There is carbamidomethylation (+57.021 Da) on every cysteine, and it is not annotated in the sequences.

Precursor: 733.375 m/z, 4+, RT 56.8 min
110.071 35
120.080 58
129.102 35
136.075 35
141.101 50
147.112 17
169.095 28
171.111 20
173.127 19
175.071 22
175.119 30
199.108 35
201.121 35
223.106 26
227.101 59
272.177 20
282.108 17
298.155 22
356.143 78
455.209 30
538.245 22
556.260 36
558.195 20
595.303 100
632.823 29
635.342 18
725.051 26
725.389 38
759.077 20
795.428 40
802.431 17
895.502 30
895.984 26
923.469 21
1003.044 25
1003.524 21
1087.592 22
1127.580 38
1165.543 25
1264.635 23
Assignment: DSPEEVTPASQTVLLVHGFGASIPHWR
Est. probability: 90%
Other contenders: none found
Formula: C132H200N36O40 | Share of listed intensity explained: 72% | Bond coverage: 10 of 26 | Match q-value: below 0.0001 | Order not shown by the fragments: D1-E5, V6-T7, P8-A9, S10-Q11, T12-V16, G18-F19, G20-A21, S22-I23, P24-W26
Peak identities:
y4: 595.303
int. PEE: 356.143
int. PE: 227.101
imm F: 120.080
int. PA-28: 141.101
y6: 795.428
y10: 1127.580
y20(3+)+i: 725.389
int. PEEVT: 556.260
y4(3+): 199.108
imm H: 110.071
int. VT: 201.121
y16(2+): 895.502
y1: 175.119
y11(2+): 632.823
int. PA: 169.095
y20(3+): 725.051
y18(2+): 1003.044
y11: 1264.635
y4(2+): 298.155
a2: 175.071
y8: 923.469
b5: 558.195
int. VT-28: 173.127
b3-18: 282.108

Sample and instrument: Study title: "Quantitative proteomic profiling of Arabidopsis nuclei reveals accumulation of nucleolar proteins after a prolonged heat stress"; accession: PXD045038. The biological material was derived from Arabidopsis thaliana. The study asks how heat stress changes the nuclear proteome of Arabidopsis seedlings. Nuclei were isolated from 15-day-old Col-0 seedlings at 22 °C, after 37 °C for 4 h or 24 h, and after 24 h recovery at 22 °C, with three biological replicates each, and analysed by label-free quantification. Sample conditions: strain: Col-0; material: seedling nuclei; time: 15-day-old seedlings; medium: MS medium with 1% sucrose; extract: nuclear protein extract. The protein sample was treated with trypsin for digestion. Mass spectrometer: Q Exactive Plus.